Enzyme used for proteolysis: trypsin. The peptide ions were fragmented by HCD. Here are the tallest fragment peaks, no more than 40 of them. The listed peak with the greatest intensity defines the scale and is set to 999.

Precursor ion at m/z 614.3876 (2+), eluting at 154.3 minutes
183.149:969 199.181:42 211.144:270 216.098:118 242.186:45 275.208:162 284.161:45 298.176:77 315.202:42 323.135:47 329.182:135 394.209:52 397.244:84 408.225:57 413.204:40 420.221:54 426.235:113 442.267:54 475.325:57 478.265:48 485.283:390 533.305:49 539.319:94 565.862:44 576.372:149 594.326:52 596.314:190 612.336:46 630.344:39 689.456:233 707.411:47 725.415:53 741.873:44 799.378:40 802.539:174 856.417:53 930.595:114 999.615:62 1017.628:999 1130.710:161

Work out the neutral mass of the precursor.
1226.761 Da, obtained as 2 × (m/z − 1.00728).

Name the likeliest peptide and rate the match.
#1 PISQIITSIKK (very high)

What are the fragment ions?
* 183.149 = a2
* 211.144 = b2
* 216.098 = internal SQ
* 242.186 = internal IK
* 275.208 = y2
* 298.176 = b3
* 329.182 = internal ISQ
* 408.225 = b4-H2O
* 426.235 = b4
* 442.267 = internal ISQI
* 475.325 = y4
* 539.319 = b5
* 565.862 = y10^2+
* 576.372 = y5
* 689.456 = y6
* 802.539 = y7
* 930.595 = y8
* 999.615 = y9-H2O
* 1017.628 = y9
* 1130.710 = y10

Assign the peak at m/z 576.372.
m/z 576.372 corresponds to y5, i.e. the last 5 residues (TSIKK), charge 1+.

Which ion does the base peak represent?
What appears at m/z 1017.628 is y9, namely the last 9 residues (SQIITSIKK), charge 1+.

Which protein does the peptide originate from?
Cell shape-determining protein MreB (mreB-1, Q8KEY5), residues 256 to 266.